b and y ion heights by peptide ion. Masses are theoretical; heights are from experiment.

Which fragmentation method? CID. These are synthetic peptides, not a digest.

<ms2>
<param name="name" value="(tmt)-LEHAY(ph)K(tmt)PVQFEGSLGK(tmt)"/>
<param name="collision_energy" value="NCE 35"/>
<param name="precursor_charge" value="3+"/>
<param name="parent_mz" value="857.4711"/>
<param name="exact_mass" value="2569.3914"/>
<Mz>305.1815 340.7001 343.2543 376.2757 433.2972 472.2969 483.7765 546.3813 609.3558 633.4133 640.8439 680.3929 689.3702 690.4348 738.9045 802.9337 819.4774 824.4954 876.4680 923.4225 940.9893 946.0102 966.5458 969.5000 981.5287 1013.0160 1050.0582 1069.5580 1094.6044 1098.0687 1114.5795 1193.6727 1280.6804 1290.7255 1891.0131</Mz>
<ab>3 2 17 83 27 46 1 15 15 24 59 23 7 50 69 74 100 31 11 10 58 21 40 13 38 6 67 12 26 16 5 5 7 31 1</ab>
<ion>"b3^2" "b4^2" "b1" "y1" "y2" "b2" "y7^2" "y3" "b3" "y4" "b6^2" "b4" "b7^2" "y5" "b8^2" "b9^2" "y6" "y11^2" "b10^2" "b5" "b11^2" "y12^2" "y7" "b12^2" "y13^2" "b13^2" "y14^2" "b14^2" "y8" "b15^2" "y15^2" "y9" "b6" "y10" "y12"</ion>
</ms2>

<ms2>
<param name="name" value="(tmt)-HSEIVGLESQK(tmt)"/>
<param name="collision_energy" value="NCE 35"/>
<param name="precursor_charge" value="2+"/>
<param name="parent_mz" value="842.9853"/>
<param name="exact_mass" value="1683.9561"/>
<Mz>367.2291 376.2757 426.7425 454.2611 504.3343 547.8058 583.3038 591.3663 696.3878 720.4089 795.4562 833.4930 852.4777 890.5145 965.5618 989.5829 1094.6044 1102.6670 1181.6364 1231.7096 1309.6949 1318.7416</Mz>
<ab>20 21 5 14 9 1 58 55 61 38 65 58 16 100 29 65 31 40 4 20 9 47</ab>
<ion>"b1" "y1" "b6^2" "b2" "y2" "b8^2" "b3" "y3" "b4" "y4" "b5" "y5" "b6" "y6" "b7" "y7" "b8" "y8" "b9" "y9" "b10" "y10"</ion>
</ms2>

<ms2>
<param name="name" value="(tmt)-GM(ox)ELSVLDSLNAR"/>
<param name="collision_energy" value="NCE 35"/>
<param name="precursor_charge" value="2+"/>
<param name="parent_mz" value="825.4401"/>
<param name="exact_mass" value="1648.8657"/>
<Mz>287.1917 434.2271 473.2831 560.3151 563.2697 675.3420 862.4542 887.4945 974.5266 975.5382 1087.6106 1090.5652 1177.5972 1216.6532 1290.6813 1404.7242 1475.7614</Mz>
<ab>2 1 2 100 6 5 6 4 9 7 11 48 2 3 2 2 2</ab>
<ion>"b1" "b2" "y4" "y5" "b3" "y6" "b6" "y8" "y9" "b7" "y10" "b8" "b9" "y11" "b10" "b11" "b12"</ion>
</ms2>

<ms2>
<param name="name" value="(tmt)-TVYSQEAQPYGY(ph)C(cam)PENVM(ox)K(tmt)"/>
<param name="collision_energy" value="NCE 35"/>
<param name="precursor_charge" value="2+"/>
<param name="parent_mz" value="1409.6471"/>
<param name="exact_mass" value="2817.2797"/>
<Mz>430.2863 523.3112 593.3496 622.3796 680.3817 736.4225 808.4402 865.4651 937.4828 962.5178 1008.5200 1113.4760 1122.5485 1136.5785 1195.0076 1233.6312 1244.5417 1365.5781 1396.6946 1422.5996 1453.7161 1585.6630 1682.7157 1696.7457 1856.7764 1881.8114</Mz>
<ab>2 3 8 2 6 6 11 2 25 12 29 2 12 100 1 3 2 4 5 6 3 11 51 7 5 7</ab>
<ion>"b2" "y2" "b3" "y3" "b4" "y4" "b5" "y5" "b6" "y6" "b7" "y16^2" "y7" "b8" "y17^2" "b9" "y18^2" "y8" "b10" "y9" "b11" "y10" "y11" "b12" "b13" "y13"</ion>
</ms2>

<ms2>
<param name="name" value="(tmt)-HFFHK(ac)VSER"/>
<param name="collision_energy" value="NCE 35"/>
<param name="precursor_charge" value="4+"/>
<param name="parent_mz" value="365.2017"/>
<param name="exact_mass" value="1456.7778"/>
<Mz>175.1190 184.1182 257.6524 266.8131 304.1616 323.5150 330.6874 331.1866 356.5378 385.5485 391.1936 399.2169 472.7511 484.7688 490.2620 514.2975 534.3030 546.2853 642.3403 660.3675 661.3660</Mz>
<ab>9 14 2 5 6 22 28 6 32 32 100 38 12 37 15 9 8 18 2 1 2</ab>
<ion>"y1" "b1^2" "b2^2" "b4^3" "y2" "b5^3" "y5^2" "b3^2" "b6^3" "b7^3" "y3" "y6^2" "y7^2" "b5^2" "y4" "b2" "b6^2" "y8^2" "b8^2" "y5" "b3"</ion>
</ms2>

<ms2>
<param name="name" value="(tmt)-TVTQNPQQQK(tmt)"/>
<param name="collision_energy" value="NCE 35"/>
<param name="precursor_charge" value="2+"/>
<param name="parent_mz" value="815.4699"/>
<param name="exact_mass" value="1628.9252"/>
<Mz>331.2179 376.2757 429.2558 430.2863 486.2772 504.3343 531.3340 550.3065 600.8303 632.3929 650.3646 659.3926 760.4515 773.4355 857.5042 870.4882 971.5472 998.5468 1099.6057 1126.6053 1200.6534 1254.6639 1299.7218</Mz>
<ab>15 20 2 20 1 17 13 1 1 19 4 31 6 68 100 2 35 12 14 14 29 12 15</ab>
<ion>"b1" "y1" "y5^2" "b2" "y6^2" "y2" "b3" "y7^2" "y8^2" "y3" "y9^2" "b4" "y4" "b5" "y5" "b6" "y6" "b7" "y7" "b8" "y8" "b9" "y9"</ion>
</ms2>

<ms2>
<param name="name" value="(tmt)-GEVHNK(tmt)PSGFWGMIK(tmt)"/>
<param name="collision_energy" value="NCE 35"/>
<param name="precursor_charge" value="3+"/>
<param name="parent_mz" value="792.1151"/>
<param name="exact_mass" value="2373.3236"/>
<Mz>287.1917 376.2757 383.7059 416.2343 489.3598 515.3027 534.2991 562.3348 610.8612 620.4003 626.3415 652.3616 654.3773 677.4218 682.8880 756.4222 766.4045 804.9705 849.4619 861.9919 863.5010 877.9726 930.5214 943.4928 980.0556 1000.0349 1010.5695 1044.5769 1067.5909 1123.6624 1154.6229 1251.6758 1511.8370</Mz>
<ab>3 37 1 32 30 18 5 100 10 16 2 24 13 45 15 45 36 27 6 47 46 31 49 31 34 31 12 5 14 8 6 39 2</ab>
<ion>"b1" "y1" "b5^2" "b2" "y2" "b3" "y7^2" "b6^2" "b7^2" "y3" "y9^2" "b4" "b8^2" "y4" "b9^2" "b10^2" "b5" "y10^2" "b11^2" "y11^2" "y5" "b12^2" "y12^2" "b13^2" "y13^2" "b14^2" "y6" "y14^2" "y7" "b6" "y8" "y9" "b10"</ion>
</ms2>

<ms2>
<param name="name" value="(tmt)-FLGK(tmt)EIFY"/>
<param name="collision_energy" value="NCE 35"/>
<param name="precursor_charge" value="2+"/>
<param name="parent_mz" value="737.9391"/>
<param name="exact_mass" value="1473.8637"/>
<Mz>329.1496 377.2386 452.8047 490.3227 517.3259 547.3442 573.8680 647.4022 904.6021 928.5341 985.5556 1033.6447 1098.6396 1146.7288</Mz>
<ab>2 17 9 11 100 3 93 82 1 3 24 3 22 4</ab>
<ion>"y2" "b1" "b4^2" "b2" "b5^2" "b3" "b6^2" "b7^2" "b4" "y5" "y6" "b5" "y7" "b6"</ion>
</ms2>

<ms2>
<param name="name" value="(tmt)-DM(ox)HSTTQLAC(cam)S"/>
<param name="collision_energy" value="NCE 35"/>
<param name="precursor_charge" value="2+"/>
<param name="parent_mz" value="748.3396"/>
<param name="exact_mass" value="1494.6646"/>
<Mz>266.0805 337.1176 345.1971 409.1892 450.2017 459.7131 492.2325 502.7269 523.7424 578.2603 580.2844 615.8029 629.2914 679.3079 695.8182 716.3235 780.3557 817.3712 867.3876 918.4188 1004.4466 1046.4774 1151.4819 1159.5615 1230.5986</Mz>
<ab>5 2 12 2 8 4 5 2 24 7 93 100 50 7 88 100 5 6 5 11 1 13 6 19 18</ab>
<ion>"y2" "y3" "b1" "b5^2" "y4" "b6^2" "b2" "y9^2" "b7^2" "y5" "b8^2" "b9^2" "b3" "y6" "b10^2" "b4" "y7" "b5" "y8" "b6" "y9" "b7" "y10" "b8" "b9"</ion>
</ms2>

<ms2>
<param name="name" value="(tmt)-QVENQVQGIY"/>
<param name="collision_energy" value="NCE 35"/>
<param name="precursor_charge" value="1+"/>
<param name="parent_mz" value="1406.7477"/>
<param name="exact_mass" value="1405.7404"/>
<Mz>457.2972 586.3398 700.3827 828.4413 927.5097 1055.5682 1112.5897 1225.6738</Mz>
<ab>3 8 8 31 38 40 40 100</ab>
<ion>"b2" "b3" "b4" "b5" "b6" "b7" "b8" "b9"</ion>
</ms2>

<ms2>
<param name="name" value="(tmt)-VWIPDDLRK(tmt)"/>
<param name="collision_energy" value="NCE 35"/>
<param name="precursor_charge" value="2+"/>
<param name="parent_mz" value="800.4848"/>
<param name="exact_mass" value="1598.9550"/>
<Mz>329.2386 376.2757 486.7874 515.3179 532.3768 543.3295 612.8505 628.4020 636.3691 645.4609 725.4548 760.4879 840.4817 875.5148 955.5087 972.5676 1068.5928 1085.6516 1224.6938 1271.7310</Mz>
<ab>17 14 2 36 1 1 3 49 4 100 1 30 24 1 71 43 2 10 7 22</ab>
<ion>"b1" "y1" "y6^2" "b2" "y2" "y7^2" "b8^2" "b3" "y8^2" "y3" "b4" "y4" "b5" "y5" "b6" "y6" "b7" "y7" "b8" "y8"</ion>
</ms2>